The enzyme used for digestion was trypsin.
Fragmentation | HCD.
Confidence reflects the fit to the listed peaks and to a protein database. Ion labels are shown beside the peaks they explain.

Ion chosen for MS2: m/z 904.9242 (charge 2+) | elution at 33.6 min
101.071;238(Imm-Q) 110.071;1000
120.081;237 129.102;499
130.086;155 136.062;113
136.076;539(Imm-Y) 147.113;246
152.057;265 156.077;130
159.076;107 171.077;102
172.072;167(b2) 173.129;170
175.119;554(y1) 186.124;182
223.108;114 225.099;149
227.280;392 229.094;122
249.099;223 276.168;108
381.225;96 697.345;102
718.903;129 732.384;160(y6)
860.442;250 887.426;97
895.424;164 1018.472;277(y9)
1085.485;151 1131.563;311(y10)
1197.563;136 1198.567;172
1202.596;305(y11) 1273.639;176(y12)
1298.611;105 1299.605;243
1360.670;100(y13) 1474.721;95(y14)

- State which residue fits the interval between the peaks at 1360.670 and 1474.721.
  The residue matching the gap of 114.051 is asparagine (N), residue mass 114.043.

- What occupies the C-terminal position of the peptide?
  Arginine, R.

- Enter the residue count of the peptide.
  The peptide has 17 residues.

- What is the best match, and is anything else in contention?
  {"NGYNSAALNGDMNQALR": "99%"}

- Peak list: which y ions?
  y1, y6, y9, y10, y11, y12, y13 and y14.